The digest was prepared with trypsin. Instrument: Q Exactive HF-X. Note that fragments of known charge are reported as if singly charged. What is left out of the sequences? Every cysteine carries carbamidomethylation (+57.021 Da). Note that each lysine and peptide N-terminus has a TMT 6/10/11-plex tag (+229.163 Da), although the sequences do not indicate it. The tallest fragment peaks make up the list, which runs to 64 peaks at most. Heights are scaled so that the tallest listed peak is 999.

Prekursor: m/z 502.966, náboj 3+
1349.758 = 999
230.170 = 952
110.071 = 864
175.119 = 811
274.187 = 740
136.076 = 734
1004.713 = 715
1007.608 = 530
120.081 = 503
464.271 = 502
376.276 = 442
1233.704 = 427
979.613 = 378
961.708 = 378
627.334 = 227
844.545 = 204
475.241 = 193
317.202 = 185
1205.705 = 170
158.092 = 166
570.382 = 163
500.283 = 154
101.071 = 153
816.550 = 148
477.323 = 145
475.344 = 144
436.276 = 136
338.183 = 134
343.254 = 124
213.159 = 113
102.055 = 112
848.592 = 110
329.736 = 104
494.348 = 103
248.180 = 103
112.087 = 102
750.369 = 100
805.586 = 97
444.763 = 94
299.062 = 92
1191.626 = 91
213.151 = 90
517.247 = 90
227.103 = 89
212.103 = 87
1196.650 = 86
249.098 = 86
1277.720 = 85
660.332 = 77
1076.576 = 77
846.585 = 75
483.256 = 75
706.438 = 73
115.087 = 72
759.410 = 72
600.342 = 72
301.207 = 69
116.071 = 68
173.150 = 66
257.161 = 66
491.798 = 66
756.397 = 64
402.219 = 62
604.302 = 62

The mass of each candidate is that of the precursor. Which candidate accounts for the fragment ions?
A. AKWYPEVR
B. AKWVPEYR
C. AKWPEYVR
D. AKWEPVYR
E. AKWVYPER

Pick A, AKWYPEVR.

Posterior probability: 99%
Interpreted peaks:
175.119: y1
274.187: y2
500.283: y4
301.207: b1
329.736: b2++
844.545: b3
1007.608: b4
1233.704: b6
158.092: y1-NH3
257.161: y2-NH3
483.256: y4-NH3
816.550: a3
979.613: a4
1205.705: a6
102.055: E immonium
112.087: R-NH3 immonium
136.076: Y immonium
230.170: tag ion